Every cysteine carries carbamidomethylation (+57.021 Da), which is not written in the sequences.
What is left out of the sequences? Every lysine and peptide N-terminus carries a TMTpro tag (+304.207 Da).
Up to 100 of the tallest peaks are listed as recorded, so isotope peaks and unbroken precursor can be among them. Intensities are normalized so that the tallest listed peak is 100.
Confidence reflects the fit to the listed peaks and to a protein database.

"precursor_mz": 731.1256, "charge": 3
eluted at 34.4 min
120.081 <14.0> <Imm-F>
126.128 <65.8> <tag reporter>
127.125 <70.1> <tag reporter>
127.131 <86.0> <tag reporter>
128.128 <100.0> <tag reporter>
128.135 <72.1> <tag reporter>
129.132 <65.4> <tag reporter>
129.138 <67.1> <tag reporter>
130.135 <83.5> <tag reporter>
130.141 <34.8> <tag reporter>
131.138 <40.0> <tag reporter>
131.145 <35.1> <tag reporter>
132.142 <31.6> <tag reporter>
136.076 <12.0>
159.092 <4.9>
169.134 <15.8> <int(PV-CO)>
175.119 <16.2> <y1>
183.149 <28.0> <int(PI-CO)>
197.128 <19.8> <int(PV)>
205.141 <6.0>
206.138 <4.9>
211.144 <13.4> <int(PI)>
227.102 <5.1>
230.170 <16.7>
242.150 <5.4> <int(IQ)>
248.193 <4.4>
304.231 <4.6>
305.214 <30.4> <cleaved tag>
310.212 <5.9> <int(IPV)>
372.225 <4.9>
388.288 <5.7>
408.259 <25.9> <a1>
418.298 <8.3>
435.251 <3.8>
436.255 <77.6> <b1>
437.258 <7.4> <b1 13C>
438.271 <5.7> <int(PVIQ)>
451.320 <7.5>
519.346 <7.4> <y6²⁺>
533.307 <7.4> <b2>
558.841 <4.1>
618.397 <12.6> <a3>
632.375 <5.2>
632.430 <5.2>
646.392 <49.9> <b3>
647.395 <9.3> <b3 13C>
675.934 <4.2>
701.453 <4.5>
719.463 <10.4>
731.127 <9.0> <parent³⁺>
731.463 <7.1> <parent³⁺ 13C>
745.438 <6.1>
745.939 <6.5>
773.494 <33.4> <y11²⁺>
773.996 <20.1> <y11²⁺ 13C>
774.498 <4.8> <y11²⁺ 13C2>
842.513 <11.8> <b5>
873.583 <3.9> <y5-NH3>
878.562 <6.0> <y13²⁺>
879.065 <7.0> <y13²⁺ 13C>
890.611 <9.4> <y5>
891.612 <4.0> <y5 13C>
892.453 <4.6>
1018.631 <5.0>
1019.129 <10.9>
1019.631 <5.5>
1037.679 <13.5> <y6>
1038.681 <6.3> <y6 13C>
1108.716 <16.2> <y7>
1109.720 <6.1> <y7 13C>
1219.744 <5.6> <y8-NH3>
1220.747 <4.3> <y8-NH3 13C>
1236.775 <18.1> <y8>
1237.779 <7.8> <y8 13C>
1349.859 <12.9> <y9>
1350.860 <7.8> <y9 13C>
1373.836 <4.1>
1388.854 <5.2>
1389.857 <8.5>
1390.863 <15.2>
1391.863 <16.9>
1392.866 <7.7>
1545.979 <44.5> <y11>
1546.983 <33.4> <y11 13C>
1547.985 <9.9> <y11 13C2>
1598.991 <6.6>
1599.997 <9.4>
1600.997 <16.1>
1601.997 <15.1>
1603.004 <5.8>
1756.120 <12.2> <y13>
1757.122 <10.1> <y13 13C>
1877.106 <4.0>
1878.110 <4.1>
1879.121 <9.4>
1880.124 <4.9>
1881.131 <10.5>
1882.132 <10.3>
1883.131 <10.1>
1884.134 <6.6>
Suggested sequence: MPIPVIQAFGILKR (99%)
Elemental formula: C91[13C]14H177N21[15N]4O22S; Theoretical neutral mass: 2190.3572 Da; Precursor mass error: -1.0 ppm; Intensity explained: 81%; Cleavages seen: 9 of 13; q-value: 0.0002; Protein: Fumarate hydratase, mitochondrial (Fh, P97807); Species: Mus musculus

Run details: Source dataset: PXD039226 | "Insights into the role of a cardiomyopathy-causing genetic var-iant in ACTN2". Material from Mus musculus was analysed. Conditions of this sample: strain: C57BL/6J; material: embryonic heart ventricle; time: embryonic day 15.5; multiplexed genotypes: wild type and homozygous Actn2 p.Met228Thr (6 each). Peptides were generated by digestion with trypsin. MS instrument: Q Exactive HF.